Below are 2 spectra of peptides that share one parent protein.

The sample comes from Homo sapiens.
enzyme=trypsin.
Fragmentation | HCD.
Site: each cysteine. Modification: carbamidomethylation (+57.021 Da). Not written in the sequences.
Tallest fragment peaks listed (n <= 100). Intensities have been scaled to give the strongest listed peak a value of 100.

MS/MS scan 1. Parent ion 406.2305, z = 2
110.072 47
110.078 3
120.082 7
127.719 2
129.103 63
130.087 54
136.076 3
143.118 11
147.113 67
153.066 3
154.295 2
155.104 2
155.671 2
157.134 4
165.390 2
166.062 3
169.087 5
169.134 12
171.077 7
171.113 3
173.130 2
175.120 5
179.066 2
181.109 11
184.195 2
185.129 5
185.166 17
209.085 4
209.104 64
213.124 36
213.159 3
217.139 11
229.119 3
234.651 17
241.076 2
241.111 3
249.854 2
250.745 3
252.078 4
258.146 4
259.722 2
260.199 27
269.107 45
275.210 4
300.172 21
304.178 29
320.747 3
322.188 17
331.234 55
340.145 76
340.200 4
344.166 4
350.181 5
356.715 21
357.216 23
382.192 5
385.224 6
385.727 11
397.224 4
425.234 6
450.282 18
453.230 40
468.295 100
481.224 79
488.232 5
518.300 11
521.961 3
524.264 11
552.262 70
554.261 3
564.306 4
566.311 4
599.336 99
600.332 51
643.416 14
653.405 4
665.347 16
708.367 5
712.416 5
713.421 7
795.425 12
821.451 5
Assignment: [Acetyl]-GLMHALK
Match confidence: 0.99
Matched peaks: immonium H at 110.072, y1-H2O+ at 129.103, y1-NH3+ at 130.087, y1+ at 147.113, int(HA-CO) at 181.109, a2+ at 185.129, int(HA) at 209.104, b2+ at 213.124, y4++ at 234.651, int(MH-CO) at 241.111, y2+ at 260.199, int(MH) at 269.107, y5++ at 300.172, int(HAL) at 322.188, y3+ at 331.234, int(MHA) at 340.145, b3+ at 344.166, y6++ at 356.715, int(LMH) at 382.192, parent-H2O++ at 397.224, y4-H2O+ at 450.282, a4+ at 453.230, y4+ at 468.295, b4+ at 481.224, a5+ at 524.264, b5+ at 552.262, y5+ at 599.336, b6+ at 665.347, y6+ at 712.416

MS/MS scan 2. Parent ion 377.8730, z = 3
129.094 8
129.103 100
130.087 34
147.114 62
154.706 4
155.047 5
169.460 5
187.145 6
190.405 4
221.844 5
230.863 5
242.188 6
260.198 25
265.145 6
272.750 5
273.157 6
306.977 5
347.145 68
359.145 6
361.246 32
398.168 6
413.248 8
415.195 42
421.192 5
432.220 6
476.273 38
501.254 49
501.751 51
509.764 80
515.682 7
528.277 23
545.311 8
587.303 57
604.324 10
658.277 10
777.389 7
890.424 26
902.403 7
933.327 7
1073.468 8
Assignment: IKNGDQDTLK
Match confidence: 0.99
Matched peaks: y1-H2O+ at 129.103, y1-NH3+ at 130.087, y1+ at 147.114, b2+ at 242.188, y2+ at 260.198, y3+ at 361.246, b4+ at 413.248, int(KNGD) at 415.195, y4+ at 476.273, y9-NH3++ at 501.254, y9-NH3++ M+1 at 501.751, y9++ at 509.764, b5+ at 528.277, y5-NH3+ at 587.303, y8+ at 890.424

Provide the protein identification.
Tumor necrosis factor receptor superfamily member 11B (TNFRSF11B, O00300).

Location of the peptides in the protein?
IKNGDQDTLK (334-343), GLMHALK (344-350).

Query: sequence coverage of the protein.
The sequence coverage is 17 of 401 residues, equal to 4%.